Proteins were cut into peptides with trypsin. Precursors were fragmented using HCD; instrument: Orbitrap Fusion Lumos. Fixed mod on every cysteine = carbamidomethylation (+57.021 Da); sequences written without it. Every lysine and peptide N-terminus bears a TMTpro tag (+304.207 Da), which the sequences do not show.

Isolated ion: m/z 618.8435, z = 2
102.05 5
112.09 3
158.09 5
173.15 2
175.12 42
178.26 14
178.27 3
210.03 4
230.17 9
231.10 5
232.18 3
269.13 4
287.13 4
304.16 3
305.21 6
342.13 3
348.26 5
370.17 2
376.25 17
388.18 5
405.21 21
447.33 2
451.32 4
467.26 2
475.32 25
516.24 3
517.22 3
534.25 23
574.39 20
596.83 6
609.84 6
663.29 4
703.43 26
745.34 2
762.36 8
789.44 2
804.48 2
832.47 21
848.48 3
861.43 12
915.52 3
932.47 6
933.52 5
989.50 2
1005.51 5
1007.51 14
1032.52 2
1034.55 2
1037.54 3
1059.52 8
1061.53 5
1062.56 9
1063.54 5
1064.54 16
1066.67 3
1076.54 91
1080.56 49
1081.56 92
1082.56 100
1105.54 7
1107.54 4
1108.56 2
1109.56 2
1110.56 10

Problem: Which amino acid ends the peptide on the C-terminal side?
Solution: Arginine, i.e. R.

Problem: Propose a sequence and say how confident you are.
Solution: AVVEQ[+0.9840]TER, probability 99%

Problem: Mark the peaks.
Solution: imm(E) (102.05); imm(R-NH3) (112.09); y1-NH3 (158.09); y1 (175.12); y2-NH3 (287.13); y2 (304.16); tag ion (305.21); a1 (348.26); b1 (376.25); y3-NH3 (388.18); y3 (405.21); a2 (447.33); b2 (475.32); y4-H2O (516.24); y4-NH3 (517.22); y4 (534.25); b3 (574.39); parent-H2O(2+) (609.84); y5 (663.29); b4 (703.43); y6-NH3 (745.34); y6 (762.36); a5 (804.48); b5 (832.47); y7 (861.43); b6-H2O (915.52); b6 (933.52); b7 (1062.56)

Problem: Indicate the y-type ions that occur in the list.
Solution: y1, y2, y3, y4, y5, y6 and y7.